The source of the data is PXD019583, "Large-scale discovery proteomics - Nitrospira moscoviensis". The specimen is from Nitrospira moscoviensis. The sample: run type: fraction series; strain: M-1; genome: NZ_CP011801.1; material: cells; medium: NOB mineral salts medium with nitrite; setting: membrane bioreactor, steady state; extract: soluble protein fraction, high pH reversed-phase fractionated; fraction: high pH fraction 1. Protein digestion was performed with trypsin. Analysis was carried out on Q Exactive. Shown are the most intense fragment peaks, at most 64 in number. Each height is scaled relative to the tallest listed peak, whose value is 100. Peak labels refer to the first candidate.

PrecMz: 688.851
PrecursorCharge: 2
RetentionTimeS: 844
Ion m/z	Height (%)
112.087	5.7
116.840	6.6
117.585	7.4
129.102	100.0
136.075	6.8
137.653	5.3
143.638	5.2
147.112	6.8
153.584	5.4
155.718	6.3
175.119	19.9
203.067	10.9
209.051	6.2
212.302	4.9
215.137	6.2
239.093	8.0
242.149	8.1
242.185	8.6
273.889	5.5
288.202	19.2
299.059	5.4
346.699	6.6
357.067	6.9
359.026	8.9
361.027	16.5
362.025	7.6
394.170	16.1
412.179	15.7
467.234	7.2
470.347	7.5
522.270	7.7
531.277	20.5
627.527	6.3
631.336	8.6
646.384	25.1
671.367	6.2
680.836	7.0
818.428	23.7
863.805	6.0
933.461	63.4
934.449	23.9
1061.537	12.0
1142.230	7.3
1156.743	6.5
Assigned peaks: 175.12 [y(1)] | 288.20 [y(2)] | 646.38 [y(5)] | 818.43 [y(7)] | 933.46 [y(8)] | 467.23 [y(8)^2+] | 531.28 [y(9)^2+] | 631.34 [y(11)^2+] | 203.07 [b(2)] | 522.27 [y(9)-18^2+] | 112.09 [imm. R-17]
Call: DSLKN(deam)GDKTEIR - high
Modified residues: deamidation on N5 | Calculated monoisotopic mass: 1375.6943 Da | Matched intensity: 37% | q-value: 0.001 | From protein: Integration host factor (IHF), DNA-binding protein, beta subunit (ihfB, A0A0K2G866) | Protein positions: 35-46 | Measured neutral mass: 1375.687 Da